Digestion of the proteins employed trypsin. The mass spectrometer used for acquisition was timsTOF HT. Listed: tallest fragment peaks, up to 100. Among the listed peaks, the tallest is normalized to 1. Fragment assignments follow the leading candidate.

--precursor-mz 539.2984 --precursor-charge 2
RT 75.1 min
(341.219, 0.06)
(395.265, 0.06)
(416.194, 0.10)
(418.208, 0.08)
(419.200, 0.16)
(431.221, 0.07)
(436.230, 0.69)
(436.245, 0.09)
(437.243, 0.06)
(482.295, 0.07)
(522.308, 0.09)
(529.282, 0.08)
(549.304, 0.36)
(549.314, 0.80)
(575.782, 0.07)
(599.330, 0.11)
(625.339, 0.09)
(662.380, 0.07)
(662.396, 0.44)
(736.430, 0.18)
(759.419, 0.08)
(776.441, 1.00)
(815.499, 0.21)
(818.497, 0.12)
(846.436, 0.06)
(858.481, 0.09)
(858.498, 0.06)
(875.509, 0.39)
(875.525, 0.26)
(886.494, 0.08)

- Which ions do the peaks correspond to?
  776.441: y7, 549.314: y5, 436.230: y4, 662.396: y6, 875.509: y8, 419.200: y4-NH3, 416.194: b4, 625.339: b6-NH3, 858.481: y8-NH3, 529.282: b5, 759.419: y7-NH3, 341.219: internal NLI

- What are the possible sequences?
  AMVNLIFGGR (secure, 99%)

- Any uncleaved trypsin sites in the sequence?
  It has none.

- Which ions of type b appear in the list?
  b4 and b5.